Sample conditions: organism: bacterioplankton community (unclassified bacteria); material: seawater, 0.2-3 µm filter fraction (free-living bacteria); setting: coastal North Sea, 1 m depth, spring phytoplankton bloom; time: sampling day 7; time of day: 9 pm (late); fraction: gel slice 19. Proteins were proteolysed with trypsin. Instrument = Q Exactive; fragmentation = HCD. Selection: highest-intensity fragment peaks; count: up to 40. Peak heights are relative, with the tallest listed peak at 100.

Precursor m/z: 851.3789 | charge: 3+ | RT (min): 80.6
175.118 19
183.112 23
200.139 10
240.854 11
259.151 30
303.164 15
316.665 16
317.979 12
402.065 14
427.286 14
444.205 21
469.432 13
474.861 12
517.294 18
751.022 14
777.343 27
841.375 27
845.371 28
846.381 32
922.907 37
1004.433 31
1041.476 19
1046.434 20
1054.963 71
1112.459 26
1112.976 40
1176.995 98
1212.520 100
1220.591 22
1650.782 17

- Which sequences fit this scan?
  KAEDTYYQANNWASYDDWRR, 99%

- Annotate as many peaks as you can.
  y1 at 175.118 | b2-NH3 at 183.112 | b2 at 200.139 | y3++ at 259.151 | y4++ at 316.665 | b4 at 444.205 | y3 at 517.294 | y12++ at 777.343 | y13++ at 841.375 | p-H2O+++ at 845.371 | y14++ at 922.907 | y15++ at 1004.433 | y16-NH3++ at 1046.434 | y16++ at 1054.963 | y17++ at 1112.459 | y18++ at 1176.995 | y19++ at 1212.520

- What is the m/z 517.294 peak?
  The identity of the m/z 517.294 peak is y3: the last 3 residues (WRR), charge 1+.

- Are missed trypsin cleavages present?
  2 missed, following K1 and R19.